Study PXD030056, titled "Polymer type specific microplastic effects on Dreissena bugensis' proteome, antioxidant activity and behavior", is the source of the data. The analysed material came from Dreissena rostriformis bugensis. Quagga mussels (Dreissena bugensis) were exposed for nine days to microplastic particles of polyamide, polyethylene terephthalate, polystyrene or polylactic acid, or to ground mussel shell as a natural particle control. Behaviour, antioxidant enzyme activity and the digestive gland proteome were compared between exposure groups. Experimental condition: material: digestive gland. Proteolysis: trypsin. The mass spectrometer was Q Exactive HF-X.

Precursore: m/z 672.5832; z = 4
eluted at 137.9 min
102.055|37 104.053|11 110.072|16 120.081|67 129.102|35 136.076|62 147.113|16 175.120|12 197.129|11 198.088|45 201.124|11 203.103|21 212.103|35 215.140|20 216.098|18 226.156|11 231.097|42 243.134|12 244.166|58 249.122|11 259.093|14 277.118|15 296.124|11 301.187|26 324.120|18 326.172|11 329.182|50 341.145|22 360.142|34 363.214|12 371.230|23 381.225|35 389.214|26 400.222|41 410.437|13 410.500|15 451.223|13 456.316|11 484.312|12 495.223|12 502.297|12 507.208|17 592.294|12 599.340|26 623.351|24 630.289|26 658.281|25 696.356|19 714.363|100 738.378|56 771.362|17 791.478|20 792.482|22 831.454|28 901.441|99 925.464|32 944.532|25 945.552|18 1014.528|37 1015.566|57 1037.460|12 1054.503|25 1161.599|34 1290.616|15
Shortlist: {"KLEIDDPNELTEEFLYDELHPK": "99%"}
Theoretical neutral mass: 2686.3014 Da; Error: +0.9 ppm; Bonds covered: 14 of 21; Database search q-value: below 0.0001; From protein: ADF-H domain-containing protein (DPMN_129831, A0A9D4K0W8); Position in protein: 385-406; Precursor neutral mass: 2686.304 Da; Order taken from the database: K1-E3, P7-N8, L10-E13, E18-L19
Labelled peaks: 102.055 immonium E; 110.072 immonium H; 120.081 immonium F; 129.102 y(1)-H2O; 136.076 immonium Y; 147.113 y(1); 197.129 internal LT-H2O; 203.103 internal TE-CO; 212.103 internal PN; 215.140 internal LT; 226.156 y(2)-H2O; 231.097 internal TE; 243.134 internal LE; 244.166 y(2); 249.122 internal EF-CO; 259.093 internal EE; 277.118 internal EF; 341.145 internal PNE; 360.142 internal TEE; 363.214 y(3)-H2O; 371.230 b(3); 381.225 y(3); 451.223 y(7)^2+; 456.316 a(4); 484.312 b(4); 495.223 internal DELH; 507.208 internal TEEF; 599.340 b(5); 623.351 y(5); 696.356 b(6)-H2O; 714.363 b(6); 738.378 y(6); 901.441 y(7); 925.464 b(8); 1014.528 y(8); 1054.503 b(9); 1161.599 y(9)